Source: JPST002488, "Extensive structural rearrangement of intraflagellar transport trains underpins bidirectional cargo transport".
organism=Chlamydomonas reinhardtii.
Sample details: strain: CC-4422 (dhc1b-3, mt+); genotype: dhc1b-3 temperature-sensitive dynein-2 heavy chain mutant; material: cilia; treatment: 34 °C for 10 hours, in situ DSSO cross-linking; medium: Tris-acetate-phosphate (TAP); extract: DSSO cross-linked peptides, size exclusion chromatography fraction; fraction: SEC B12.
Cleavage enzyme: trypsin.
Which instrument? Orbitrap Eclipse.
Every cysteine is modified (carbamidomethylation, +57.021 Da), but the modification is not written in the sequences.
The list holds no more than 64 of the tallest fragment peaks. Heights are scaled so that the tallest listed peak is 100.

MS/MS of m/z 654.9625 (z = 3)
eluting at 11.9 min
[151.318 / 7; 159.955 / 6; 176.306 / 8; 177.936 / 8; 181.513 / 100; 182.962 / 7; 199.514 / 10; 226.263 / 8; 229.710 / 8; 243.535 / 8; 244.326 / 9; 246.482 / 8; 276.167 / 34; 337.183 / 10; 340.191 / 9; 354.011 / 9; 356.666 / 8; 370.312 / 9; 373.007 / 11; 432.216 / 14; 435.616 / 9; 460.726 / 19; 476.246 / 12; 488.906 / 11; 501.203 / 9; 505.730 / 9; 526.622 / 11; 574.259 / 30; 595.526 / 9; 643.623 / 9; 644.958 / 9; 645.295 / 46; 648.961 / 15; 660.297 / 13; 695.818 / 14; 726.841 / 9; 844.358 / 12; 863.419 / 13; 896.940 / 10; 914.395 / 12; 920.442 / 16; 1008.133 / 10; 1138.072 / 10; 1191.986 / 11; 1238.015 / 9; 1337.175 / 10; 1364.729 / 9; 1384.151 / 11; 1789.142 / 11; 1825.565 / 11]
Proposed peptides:
- RSSAGDAPDGEGSGDKAETR [90%]
Elemental formula: C75H123N27O35
Precursor mass error: -0.9 ppm
Share of listed intensity explained: 33%
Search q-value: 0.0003
Protein: 1,3-beta-glucan synthase (CHLRE_13g574900v5, A0A2K3CZX6)
Protein positions: 1249-1268
Organism: Chlamydomonas reinhardtii
Observed mass: 1961.866 Da
Assigned peaks: {"y2": 276.167, "y4": 476.246, "y8": 863.419, "y8²⁺": 432.216, "y9": 920.442, "y9²⁺": 460.726, "b6": 574.259, "b7": 645.295, "b10": 914.395, "b18²⁺": 844.358, "precursor-H2O³⁺": 648.961}